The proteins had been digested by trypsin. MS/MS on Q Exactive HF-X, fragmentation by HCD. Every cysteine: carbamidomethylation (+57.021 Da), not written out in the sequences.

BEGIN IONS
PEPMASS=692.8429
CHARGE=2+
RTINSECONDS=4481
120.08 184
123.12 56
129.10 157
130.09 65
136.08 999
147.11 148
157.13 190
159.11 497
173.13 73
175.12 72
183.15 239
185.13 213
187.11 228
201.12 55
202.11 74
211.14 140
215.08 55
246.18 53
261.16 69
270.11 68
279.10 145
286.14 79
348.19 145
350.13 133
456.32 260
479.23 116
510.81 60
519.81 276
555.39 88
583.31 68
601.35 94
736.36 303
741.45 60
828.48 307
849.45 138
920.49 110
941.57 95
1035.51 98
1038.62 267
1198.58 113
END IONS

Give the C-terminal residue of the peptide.
Lysine [K].

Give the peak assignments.
y1-H2O (129.10), y1-NH3 (130.09), imm. Y (136.08), y1 (147.11), a2 (159.11), SI-CO internal (173.13), b2 (187.11), SI internal (201.12), y2 (261.16), YD internal (279.10), y3 (348.19), YDA internal (350.13), y4 (479.23), y7 (736.36), y8 (849.45), y9 (920.49), y10 (1035.51), y11 (1198.58)

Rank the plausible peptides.
SVYDALGSIMSNK (confidence 99%)
Apparently also in the isolation window: ALYPLSADVPIVK, charge 2, m/z 693.41; its peaks: b2 (185.13), y2 (246.18), y4 (456.32), y5 (555.39), y7 (741.45), y8 (828.48), y9 (941.57), y10 (1038.62)